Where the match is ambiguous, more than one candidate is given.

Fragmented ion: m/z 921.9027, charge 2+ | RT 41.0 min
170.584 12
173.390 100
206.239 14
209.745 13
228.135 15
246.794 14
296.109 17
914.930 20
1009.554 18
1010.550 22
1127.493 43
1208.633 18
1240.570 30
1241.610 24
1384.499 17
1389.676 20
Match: LYLHYC[Carbamidomethyl]NYLFC[Carbamidomethyl]YN - possible
Precursor neutral mass: 1841.791 Da
Assignments: 1127.49 (b8), 1240.57 (b9)

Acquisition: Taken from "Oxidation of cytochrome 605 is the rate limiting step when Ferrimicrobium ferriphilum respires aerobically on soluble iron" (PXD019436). Organism(s): Ferrimicrobium acidiphilum DSM 19497. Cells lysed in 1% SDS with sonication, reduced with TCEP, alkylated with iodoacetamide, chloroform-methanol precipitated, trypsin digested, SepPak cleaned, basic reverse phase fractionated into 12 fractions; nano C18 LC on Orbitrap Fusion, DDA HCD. The sample: run type: fraction series; strain: DSM 19497; material: cells; fraction: basic reverse phase fraction 05. Digest: trypsin. Measured on Orbitrap Fusion (HCD).